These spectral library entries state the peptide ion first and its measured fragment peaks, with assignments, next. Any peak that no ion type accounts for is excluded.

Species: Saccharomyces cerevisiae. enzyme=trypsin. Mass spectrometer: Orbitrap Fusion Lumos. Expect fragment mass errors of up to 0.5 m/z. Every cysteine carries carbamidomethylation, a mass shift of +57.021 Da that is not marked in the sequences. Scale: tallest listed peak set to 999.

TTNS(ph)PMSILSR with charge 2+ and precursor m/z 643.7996
<pre>
175.16 | 679 "y1 or a2"
185.13 | 265 "b2-H2O"
203.15 | 428 "b2"
244.17 | 511 "y2-H2O"
262.14 | 360 "y2"
288.12 | 199 "y5^2+"
375.24 | 325 "y3"
436.76 | 279 "y8-H3PO4^2+"
471.30 | 365 "y4-NH3"
488.19 | 228 "y4"
493.98 | 411 "y9-H3PO4^2+"
575.32 | 461 "y5"
706.29 | 268 "y6"
803.42 | 999 "y7"
804.36 | 349 "y7 isotope"
872.51 | 323 "y8-H3PO4"
986.48 | 477 "y9-H3PO4"
987.57 | 256 "y9-H3PO4 isotope"
</pre>
Est. probability: 99%

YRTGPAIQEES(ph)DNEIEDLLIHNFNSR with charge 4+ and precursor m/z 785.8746
<pre>
244.13 | 109 "y2-H2O"
358.15 | 168 "y3-H2O"
387.82 | 213 "y6^2+"
444.35 | 155 "b8^2+ or y7^2+"
523.26 | 136 "y4"
614.94 | 235 "y10^2+"
618.32 | 273 "a6"
637.24 | 360 "y5"
646.27 | 999 "b6"
647.32 | 400 "b6 isotope"
679.65 | 379 "y11^2+"
759.40 | 637 "b7"
760.39 | 176 "b7 isotope"
774.32 | 788 "y6"
775.35 | 432 "y6 isotope"
857.38 | 125 "y14^2+"
887.44 | 577 "y7 or b8"
1000.56 | 367 "y8"
1001.53 | 110 "y8 isotope"
1014.50 | 194 "b17^2+"
1016.50 | 184 "b9"
1078.72 | 129 "b19-H3PO4^2+ or y18-H3PO4^2+"
1113.53 | 119 "y9"
1228.64 | 128 "y10"
1357.70 | 158 "y11"
</pre>
Est. probability: 99%